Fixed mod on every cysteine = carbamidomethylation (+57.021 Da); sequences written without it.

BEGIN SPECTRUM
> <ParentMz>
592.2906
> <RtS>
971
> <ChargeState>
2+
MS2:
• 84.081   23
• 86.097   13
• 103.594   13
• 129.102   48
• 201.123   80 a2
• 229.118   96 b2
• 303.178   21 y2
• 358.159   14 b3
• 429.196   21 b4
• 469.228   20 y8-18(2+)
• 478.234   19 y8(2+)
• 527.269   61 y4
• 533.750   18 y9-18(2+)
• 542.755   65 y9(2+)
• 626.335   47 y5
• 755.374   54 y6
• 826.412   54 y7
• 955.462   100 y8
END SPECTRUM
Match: VEEAEVSHQR
Probability: 99%
Elemental formula: C48H78N16O19; Precursor error: +3.2 ppm; Explained intensity: 87%; Backbone bonds with an ion: 7 of 9; Organism: Homo sapiens; Neutral mass: 1182.567 Da

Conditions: Taxon: Homo sapiens. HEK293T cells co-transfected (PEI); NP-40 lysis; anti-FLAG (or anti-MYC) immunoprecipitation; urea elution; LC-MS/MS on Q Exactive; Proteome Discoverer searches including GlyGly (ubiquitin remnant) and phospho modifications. Recorded for this sample: strain: HEK293T; material: cells; genotype: FLAG-KAP1 overexpression. The sample was digested using trypsin. Setup: Q Exactive, HCD.